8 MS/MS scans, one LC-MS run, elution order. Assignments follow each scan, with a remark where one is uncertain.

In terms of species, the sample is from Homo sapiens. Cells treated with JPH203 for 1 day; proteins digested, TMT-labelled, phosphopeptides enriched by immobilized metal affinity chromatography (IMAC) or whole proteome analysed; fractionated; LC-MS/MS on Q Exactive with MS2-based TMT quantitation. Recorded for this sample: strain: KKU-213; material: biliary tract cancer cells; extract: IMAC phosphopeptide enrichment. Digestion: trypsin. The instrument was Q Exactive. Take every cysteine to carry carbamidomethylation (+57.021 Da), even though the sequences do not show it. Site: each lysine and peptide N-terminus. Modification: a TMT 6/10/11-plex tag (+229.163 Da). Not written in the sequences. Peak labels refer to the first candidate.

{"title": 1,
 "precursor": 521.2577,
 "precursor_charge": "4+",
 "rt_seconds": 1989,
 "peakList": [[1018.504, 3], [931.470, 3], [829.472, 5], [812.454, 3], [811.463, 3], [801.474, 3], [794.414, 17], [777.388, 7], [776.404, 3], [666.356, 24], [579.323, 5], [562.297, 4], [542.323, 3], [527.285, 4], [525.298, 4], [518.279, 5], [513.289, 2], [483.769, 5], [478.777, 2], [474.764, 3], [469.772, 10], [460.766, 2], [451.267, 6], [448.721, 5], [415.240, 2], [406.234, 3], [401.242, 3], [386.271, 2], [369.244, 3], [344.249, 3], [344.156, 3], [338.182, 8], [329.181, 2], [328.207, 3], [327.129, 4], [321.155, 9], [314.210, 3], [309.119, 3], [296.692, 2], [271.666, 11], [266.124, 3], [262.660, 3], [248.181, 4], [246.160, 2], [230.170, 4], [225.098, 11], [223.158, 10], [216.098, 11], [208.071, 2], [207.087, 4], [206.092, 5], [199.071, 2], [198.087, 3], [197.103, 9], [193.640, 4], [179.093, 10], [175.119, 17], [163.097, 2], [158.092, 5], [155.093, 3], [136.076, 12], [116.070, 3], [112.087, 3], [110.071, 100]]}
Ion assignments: [(175.119, "y1+"), (338.182, "y2+"), (451.267, "y3+"), (579.323, "y4+"), (666.356, "y5+"), (794.414, "y6+"), (931.470, "y7+"), (1018.504, "y8+"), (386.271, "b1+"), (193.640, "b1++"), (158.092, "y1-NH3+"), (321.155, "y2-NH3+"), (562.297, "y4-NH3+"), (776.404, "y6-H2O+"), (777.388, "y6-NH3+"), (542.323, "b3-H3PO4+"), (271.666, "b3-H3PO4++"), (328.207, "b4-H3PO4++"), (829.472, "b6-H3PO4+"), (415.240, "b6-H3PO4++"), (483.769, "b7-H3PO4++"), (527.285, "b8-H3PO4++"), (197.103, "internal-SH-CO"), (198.087, "internal-QS-H2O"), (207.087, "internal-SH-H2O"), (216.098, "internal-QS"), (225.098, "internal-SH"), (266.124, "internal-HQ"), (329.181, "internal-SQI"), (344.156, "internal-QSQ"), (110.071, "immonium H"), (112.087, "immonium R-NH3"), (136.076, "immonium Y"), (230.170, "cleaved tag")]
Peptide: RSS[Phospho]LSSHSHQSQIYR [0.55]; else RS[Phospho]SLSSHSHQSQIYR [0.40]
Too few site-determining ions to place the modification firmly.

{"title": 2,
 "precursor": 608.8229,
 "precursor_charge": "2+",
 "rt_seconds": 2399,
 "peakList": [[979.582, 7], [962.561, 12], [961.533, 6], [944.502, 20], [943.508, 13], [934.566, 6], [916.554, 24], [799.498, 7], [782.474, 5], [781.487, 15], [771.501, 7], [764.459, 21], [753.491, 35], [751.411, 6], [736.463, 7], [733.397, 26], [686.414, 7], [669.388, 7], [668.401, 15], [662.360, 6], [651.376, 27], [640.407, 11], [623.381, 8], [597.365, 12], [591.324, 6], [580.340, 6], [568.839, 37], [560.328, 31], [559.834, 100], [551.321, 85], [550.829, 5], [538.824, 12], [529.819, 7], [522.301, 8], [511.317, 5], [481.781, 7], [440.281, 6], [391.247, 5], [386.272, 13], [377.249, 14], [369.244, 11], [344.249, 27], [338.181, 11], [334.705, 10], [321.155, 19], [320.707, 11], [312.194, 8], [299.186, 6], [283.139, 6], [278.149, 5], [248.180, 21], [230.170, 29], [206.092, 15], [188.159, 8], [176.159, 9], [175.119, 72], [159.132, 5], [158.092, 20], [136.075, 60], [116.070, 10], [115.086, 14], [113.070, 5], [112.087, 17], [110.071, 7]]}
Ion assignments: [(175.119, "y1+"), (338.181, "y2+"), (522.301, "y4+"), (386.272, "b1+"), (158.092, "y1-NH3+"), (321.155, "y2-NH3+"), (591.324, "y5-H3PO4+"), (662.360, "y6-H3PO4+"), (733.397, "y7-H3PO4+"), (440.281, "b2-NH3+"), (511.317, "b3-NH3+"), (597.365, "b4-H3PO4+"), (299.186, "b4-H3PO4++"), (668.401, "b5-H3PO4+"), (334.705, "b5-H3PO4++"), (781.487, "b6-H3PO4+"), (391.247, "b6-H3PO4++"), (559.834, "precursor-H3PO4++"), (112.087, "immonium R-NH3"), (136.075, "immonium Y"), (230.170, "cleaved tag")]
Peptide: RAAS[Phospho]AIYR [0.99]
Chemical formula: C47[13C]4H87N15[15N]O16P

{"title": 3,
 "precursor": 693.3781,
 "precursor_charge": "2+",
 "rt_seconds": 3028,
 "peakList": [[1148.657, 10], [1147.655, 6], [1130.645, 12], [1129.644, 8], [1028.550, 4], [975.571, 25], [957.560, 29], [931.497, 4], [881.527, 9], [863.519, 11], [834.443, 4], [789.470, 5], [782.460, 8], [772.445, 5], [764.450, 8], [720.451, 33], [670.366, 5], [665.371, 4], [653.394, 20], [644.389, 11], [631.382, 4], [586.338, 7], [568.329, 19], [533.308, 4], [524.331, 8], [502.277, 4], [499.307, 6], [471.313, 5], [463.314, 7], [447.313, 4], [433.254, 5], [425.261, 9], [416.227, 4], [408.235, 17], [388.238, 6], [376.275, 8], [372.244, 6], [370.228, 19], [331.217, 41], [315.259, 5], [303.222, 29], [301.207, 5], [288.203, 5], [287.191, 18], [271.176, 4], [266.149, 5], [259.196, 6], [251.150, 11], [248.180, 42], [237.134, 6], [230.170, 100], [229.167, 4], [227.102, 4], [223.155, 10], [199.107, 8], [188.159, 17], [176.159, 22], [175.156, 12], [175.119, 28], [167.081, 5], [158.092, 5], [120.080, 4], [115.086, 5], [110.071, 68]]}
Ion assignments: [(175.119, "y1+"), (288.203, "y2+"), (425.261, "y3+"), (524.331, "y4+"), (720.451, "y6+"), (331.217, "b1+"), (499.307, "b3+"), (158.092, "y1-NH3+"), (271.176, "y2-NH3+"), (408.235, "y3-NH3+"), (789.470, "y7-H3PO4+"), (957.560, "y9-H3PO4+"), (568.329, "b4-H3PO4+"), (764.450, "b6-H3PO4+"), (863.519, "b7-H3PO4+"), (303.222, "a1+"), (471.313, "a3+"), (644.389, "precursor-H3PO4++"), (223.155, "internal-HI-CO"), (237.134, "internal-VH"), (251.150, "internal-HI"), (433.254, "internal-PVVH"), (110.071, "immonium H"), (230.170, "cleaved tag")]
Peptide: TPAS[Phospho]PVVHIR [0.99]
Chemical formula: C56[13C]4H102N16[15N]O18P

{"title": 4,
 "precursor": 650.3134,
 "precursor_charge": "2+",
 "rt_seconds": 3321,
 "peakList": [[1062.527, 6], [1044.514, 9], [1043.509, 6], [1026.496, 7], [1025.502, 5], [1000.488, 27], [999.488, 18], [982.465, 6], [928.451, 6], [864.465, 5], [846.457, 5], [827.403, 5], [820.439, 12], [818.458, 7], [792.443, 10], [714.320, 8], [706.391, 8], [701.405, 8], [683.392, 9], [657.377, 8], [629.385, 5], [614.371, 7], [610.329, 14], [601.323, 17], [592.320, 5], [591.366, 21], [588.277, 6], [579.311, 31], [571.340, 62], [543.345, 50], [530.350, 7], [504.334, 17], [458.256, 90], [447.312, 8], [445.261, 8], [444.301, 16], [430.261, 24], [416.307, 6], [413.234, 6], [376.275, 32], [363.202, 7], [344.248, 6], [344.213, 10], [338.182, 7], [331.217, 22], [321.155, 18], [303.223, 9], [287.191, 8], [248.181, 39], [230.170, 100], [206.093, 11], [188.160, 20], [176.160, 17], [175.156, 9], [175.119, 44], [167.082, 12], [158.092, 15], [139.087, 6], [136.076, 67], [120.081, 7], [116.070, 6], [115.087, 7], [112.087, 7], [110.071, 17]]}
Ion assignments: [(175.119, "y1+"), (338.182, "y2+"), (588.277, "y4+"), (331.217, "b1+"), (444.301, "b2+"), (158.092, "y1-NH3+"), (321.155, "y2-NH3+"), (614.371, "b4-H3PO4+"), (701.405, "b5-H3PO4+"), (864.465, "b6-H3PO4+"), (303.223, "a1+"), (416.307, "a2+"), (601.323, "precursor-H3PO4++"), (112.087, "immonium R-NH3"), (136.076, "immonium Y"), (230.170, "cleaved tag")]
Peptide: TITS[Phospho]SYYR [0.70]; else TIT[Phospho]SSYYR [0.30]
Too few site-determining ions to place the modification firmly.

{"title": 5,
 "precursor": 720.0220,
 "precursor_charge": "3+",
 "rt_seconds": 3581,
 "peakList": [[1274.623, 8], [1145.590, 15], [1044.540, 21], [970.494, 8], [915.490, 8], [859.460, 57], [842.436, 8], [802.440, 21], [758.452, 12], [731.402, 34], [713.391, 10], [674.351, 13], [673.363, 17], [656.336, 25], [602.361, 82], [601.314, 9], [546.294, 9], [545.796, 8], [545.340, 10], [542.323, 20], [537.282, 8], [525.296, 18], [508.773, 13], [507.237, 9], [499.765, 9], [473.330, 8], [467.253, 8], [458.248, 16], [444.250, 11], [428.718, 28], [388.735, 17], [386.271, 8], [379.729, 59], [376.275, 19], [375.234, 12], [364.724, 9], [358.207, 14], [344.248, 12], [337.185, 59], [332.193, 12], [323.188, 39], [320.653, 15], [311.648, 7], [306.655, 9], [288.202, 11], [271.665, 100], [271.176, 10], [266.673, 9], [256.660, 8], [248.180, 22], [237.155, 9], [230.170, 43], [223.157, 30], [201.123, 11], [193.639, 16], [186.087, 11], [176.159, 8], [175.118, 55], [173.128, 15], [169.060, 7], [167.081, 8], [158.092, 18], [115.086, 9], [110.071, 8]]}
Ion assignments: [(175.118, "y1+"), (288.202, "y2+"), (375.234, "y3+"), (545.340, "y5+"), (602.361, "y6+"), (731.402, "y7+"), (802.440, "y8+"), (859.460, "y9+"), (1044.540, "y11+"), (1145.590, "y12+"), (1274.623, "y13+"), (386.271, "b1+"), (193.639, "b1++"), (237.155, "b2++"), (320.653, "b3++"), (507.237, "b6++"), (158.092, "y1-NH3+"), (271.176, "y2-NH3+"), (358.207, "y3-NH3+"), (713.391, "y7-H2O+"), (842.436, "y9-NH3+"), (970.494, "y10-NH3+"), (542.323, "b3-H3PO4+"), (271.665, "b3-H3PO4++"), (311.648, "b3-H2O++"), (673.363, "b4-H3PO4+"), (337.185, "b4-H3PO4++"), (915.490, "b6-H3PO4+"), (458.248, "b6-H3PO4++"), (508.773, "b7-H3PO4++"), (537.282, "b8-H3PO4++"), (601.314, "b9-H3PO4++"), (173.128, "internal-LS-CO"), (186.087, "internal-GQ"), (201.123, "internal-LS"), (230.170, "cleaved tag")]
Peptide: RSS[Phospho]MIETGQGAEGGLSLR [0.95]; else RS[Phospho]SMIETGQGAEGGLSLR [0.05]
Too few site-determining ions to place the modification firmly.
Chemical formula: C82[13C]4H150N26[15N]O33PS

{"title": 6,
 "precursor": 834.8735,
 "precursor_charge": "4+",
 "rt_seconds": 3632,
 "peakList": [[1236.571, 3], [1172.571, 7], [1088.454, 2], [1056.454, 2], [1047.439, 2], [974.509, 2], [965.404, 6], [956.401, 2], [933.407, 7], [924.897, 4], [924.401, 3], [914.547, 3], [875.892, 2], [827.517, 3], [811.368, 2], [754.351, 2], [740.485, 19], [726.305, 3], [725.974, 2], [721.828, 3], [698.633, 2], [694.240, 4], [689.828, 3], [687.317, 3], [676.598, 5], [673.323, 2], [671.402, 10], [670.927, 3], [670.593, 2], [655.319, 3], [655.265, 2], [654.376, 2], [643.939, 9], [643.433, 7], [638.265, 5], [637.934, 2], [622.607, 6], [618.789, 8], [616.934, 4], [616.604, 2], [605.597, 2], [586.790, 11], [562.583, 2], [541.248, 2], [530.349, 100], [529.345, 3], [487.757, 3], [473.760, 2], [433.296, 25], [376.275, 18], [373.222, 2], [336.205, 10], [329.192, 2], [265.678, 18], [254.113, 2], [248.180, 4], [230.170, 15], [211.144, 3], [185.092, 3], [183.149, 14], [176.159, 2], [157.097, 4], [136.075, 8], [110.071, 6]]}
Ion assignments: [(376.275, "y1+"), (433.296, "y2+"), (530.349, "y3+"), (265.678, "y3++"), (643.433, "y4+"), (740.485, "y5+"), (827.517, "y6+"), (914.547, "y7+"), (965.404, "y23+++"), (671.402, "b4+"), (336.205, "b4++"), (974.509, "b7+"), (487.757, "b7++"), (1236.571, "b9+"), (618.789, "b9++"), (687.317, "b10++"), (676.598, "b15+++"), (654.376, "b4-NH3+"), (1172.571, "b9-CH4SO+"), (721.828, "b11-H3PO4++"), (157.097, "internal-SP-CO"), (183.149, "internal-PL-CO"), (185.092, "internal-SP"), (211.144, "internal-PL"), (110.071, "immonium H"), (136.075, "immonium Y"), (230.170, "cleaved tag")]
Peptide: GRLDSSEM[Oxidation]DHS[Phospho]ENEDYTMSSPLPGK [0.98]
Chemical formula: C129[13C]8H217N34[15N]2O54PS2

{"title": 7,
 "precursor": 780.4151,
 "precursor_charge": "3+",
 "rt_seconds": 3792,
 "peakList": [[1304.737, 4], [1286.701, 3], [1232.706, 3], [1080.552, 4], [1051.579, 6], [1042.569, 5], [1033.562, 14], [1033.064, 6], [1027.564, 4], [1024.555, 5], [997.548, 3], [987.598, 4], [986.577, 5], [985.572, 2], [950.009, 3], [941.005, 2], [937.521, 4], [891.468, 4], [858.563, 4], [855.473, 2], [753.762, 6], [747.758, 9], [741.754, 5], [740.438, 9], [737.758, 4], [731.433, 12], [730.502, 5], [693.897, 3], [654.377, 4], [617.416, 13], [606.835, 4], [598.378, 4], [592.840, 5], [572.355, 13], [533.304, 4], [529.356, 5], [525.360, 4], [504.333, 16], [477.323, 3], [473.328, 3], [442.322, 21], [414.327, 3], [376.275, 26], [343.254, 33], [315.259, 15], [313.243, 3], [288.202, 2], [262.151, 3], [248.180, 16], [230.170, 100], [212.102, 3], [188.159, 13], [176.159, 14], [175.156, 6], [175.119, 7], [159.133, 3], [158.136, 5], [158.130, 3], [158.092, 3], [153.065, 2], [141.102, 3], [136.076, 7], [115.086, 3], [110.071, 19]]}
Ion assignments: [(376.275, "y1+"), (504.333, "y2+"), (617.416, "y3+"), (730.502, "y4+"), (858.563, "y5+"), (987.598, "y6+"), (572.355, "y7++"), (693.897, "y9++"), (343.254, "b1+"), (442.322, "b2+"), (529.356, "b3+"), (950.009, "y14-H3PO4++"), (598.378, "b4-H3PO4+"), (855.473, "b6-H3PO4+"), (315.259, "a1+"), (414.327, "a2+"), (747.758, "precursor-H3PO4+++"), (230.170, "cleaved tag")]
Peptide: LVSS[Phospho]QEQDREQLIQK [0.95]
Chemical formula: C91[13C]8H170N25[15N]2O35P

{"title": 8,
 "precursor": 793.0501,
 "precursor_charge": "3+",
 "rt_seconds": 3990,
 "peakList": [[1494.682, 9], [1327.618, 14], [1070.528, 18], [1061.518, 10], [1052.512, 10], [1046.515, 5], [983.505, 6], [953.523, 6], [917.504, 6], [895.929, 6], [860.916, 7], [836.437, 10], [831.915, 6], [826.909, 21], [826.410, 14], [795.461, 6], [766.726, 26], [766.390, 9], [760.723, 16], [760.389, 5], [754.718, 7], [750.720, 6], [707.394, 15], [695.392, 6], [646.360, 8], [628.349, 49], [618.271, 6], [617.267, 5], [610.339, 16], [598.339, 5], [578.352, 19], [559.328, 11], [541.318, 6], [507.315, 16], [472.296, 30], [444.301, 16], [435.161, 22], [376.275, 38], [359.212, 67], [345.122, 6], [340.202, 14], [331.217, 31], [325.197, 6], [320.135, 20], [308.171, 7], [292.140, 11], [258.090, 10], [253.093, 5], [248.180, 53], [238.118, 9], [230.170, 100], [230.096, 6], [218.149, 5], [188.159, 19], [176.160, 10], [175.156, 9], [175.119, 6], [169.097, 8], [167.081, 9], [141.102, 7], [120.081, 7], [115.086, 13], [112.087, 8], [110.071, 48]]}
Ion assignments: [(376.275, "y1+"), (507.315, "y2+"), (578.352, "y3+"), (707.394, "y4+"), (836.437, "y5+"), (983.505, "y6+"), (1070.528, "y7+"), (1327.618, "y9+"), (826.410, "y12++"), (359.212, "b1+"), (472.296, "b2+"), (559.328, "b3+"), (860.916, "y13-H3PO4++"), (541.318, "b3-H2O+"), (628.349, "b4-H3PO4+"), (331.217, "a1+"), (444.301, "a2+"), (760.389, "precursor-H3PO4+++"), (325.197, "internal-PAR"), (345.122, "internal-PCS"), (112.087, "immonium R-NH3"), (120.081, "immonium F"), (230.170, "cleaved tag"), (826.909, "y12++ iso1")]
Peptide: EISS[Phospho]PARPCSFEEAMK [0.95]
Chemical formula: C93[13C]8H164N23[15N]2O34PS2